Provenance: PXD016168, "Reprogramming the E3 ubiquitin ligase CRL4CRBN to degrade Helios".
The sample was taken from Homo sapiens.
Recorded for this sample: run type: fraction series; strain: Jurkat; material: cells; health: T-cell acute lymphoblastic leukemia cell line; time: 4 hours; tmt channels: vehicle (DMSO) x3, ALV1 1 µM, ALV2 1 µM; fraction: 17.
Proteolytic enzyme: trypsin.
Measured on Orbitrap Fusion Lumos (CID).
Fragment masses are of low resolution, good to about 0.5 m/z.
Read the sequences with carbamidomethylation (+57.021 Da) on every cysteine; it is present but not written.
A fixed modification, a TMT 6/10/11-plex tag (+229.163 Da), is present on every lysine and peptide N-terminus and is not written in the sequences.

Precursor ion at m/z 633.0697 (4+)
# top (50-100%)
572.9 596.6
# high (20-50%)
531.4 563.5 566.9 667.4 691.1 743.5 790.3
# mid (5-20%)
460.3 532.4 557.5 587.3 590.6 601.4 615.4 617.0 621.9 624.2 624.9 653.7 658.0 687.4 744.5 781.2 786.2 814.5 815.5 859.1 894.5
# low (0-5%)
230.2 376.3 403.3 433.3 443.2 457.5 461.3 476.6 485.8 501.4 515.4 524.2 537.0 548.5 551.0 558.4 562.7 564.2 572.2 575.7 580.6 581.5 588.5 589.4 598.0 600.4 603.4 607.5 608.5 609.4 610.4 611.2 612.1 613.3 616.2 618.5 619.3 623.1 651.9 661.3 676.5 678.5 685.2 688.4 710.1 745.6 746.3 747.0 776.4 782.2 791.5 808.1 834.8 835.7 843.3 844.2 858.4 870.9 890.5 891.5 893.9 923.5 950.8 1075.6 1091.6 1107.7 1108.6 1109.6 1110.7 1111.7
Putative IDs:
  NIDDGTS(+27.99)DRPYSHALVAGIDR (about even)
  NIDDGT(+27.99)SDRPYSHALVAGIDR (less likely)
Localization is not certain.
Taxon: Homo sapiens
Identified fragments for the first candidate: y4 (460.3) | y5 (531.4) | y7 (743.5) | y8 (814.5) | y11(2+) (601.4) | y17(3+) (615.4) | b4 (687.4) | b12(2+) (790.3) | b13(2+) (858.4) | b13(3+) (572.9) | b14(3+) (596.6) | b16(3+) (667.4) | b17(3+) (691.1) | y4 iso1 (461.3) | y5 iso1 (532.4) | b4 iso1 (688.4)